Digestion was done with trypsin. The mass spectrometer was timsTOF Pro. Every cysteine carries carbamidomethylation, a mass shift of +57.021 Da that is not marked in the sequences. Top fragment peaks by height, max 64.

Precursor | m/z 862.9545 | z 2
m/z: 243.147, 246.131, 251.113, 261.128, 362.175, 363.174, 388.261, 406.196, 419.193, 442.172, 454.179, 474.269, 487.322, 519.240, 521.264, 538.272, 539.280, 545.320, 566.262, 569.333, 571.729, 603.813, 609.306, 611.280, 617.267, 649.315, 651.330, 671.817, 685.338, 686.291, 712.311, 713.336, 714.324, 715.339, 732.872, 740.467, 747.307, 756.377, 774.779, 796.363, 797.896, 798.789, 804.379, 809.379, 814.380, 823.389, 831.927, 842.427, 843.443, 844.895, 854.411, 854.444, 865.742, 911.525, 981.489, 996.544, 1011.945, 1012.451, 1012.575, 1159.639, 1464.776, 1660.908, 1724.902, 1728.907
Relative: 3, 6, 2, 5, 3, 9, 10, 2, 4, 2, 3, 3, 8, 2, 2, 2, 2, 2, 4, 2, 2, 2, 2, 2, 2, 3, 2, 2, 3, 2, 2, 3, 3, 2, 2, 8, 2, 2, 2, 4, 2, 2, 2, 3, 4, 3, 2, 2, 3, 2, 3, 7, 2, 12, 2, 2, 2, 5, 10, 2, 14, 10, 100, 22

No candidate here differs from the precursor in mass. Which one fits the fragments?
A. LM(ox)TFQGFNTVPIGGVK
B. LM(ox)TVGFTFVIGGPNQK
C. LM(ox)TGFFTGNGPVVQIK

C, LM(ox)TGFFTGNGPVVQIK. Match counts for b and y ions: 3 for A, 3 for B and 13 for C.

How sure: firm
Annotation: b2 = 261.128 | b3 = 362.175 | y3 = 388.261 | b4 = 419.193 | y4 = 487.322 | b5 = 566.262 | a6 = 685.338 | b6 = 713.336 | y7 = 740.467 | b7-H2O = 796.363 | y15-NH3²⁺ = 797.896 | b7 = 814.380 | precursor-NH3²⁺ = 854.444 | y9 = 911.525 | y10 = 1012.575 | y11 = 1159.639 | y14 = 1464.776 | precursor = 1724.902